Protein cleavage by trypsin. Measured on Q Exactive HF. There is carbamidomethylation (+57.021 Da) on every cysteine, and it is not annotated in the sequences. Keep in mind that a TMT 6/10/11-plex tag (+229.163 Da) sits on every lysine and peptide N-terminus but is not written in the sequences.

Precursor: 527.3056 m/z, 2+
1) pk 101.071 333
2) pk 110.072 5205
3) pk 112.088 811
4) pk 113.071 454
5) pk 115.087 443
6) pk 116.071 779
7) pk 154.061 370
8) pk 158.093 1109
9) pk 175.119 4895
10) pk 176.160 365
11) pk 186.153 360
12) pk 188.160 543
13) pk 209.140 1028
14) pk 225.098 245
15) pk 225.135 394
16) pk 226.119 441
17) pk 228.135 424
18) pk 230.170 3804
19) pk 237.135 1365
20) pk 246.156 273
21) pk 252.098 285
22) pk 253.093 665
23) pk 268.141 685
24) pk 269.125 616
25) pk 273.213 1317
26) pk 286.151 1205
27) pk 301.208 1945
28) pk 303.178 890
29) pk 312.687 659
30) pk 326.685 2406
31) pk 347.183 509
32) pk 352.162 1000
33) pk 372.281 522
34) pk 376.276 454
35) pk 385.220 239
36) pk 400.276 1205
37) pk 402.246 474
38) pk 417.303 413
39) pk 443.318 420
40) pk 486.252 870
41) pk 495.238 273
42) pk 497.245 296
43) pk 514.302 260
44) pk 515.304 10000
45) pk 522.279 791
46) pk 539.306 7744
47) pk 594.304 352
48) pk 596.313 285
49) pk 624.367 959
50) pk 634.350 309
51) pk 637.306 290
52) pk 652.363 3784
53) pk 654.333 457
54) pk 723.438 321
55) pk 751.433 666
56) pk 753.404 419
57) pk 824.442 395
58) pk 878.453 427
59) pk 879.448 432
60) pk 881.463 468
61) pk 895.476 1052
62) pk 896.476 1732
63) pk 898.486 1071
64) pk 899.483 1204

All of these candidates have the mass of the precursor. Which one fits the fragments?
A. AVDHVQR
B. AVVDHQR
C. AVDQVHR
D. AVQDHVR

Chosen: A (AVDHVQR).

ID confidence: very strong, 99%
Ion assignments: 101.071 is Q immonium; 110.072 is H immonium; 112.088 is R-NH3 immonium; 158.093 is y1-NH3; 175.119 is y1; 209.140 is internal HV-CO; 225.098 is internal DH-CO; 228.135 is internal VQ; 230.170 is intact tag; 237.135 is internal HV; 253.093 is internal DH; 273.213 is a1; 286.151 is y2-NH3; 301.208 is b1; 303.178 is y2; 326.685 is b4^2; 352.162 is internal VDH; 372.281 is a2; 385.220 is y3-NH3; 400.276 is b2; 402.246 is y3; 515.304 is b3; 522.279 is y4-NH3; 539.306 is y4; 624.367 is a4; 634.350 is b4-H2O; 637.306 is y5-NH3; 652.363 is b4; 654.333 is y5; 723.438 is a5; 751.433 is b5; 753.404 is y6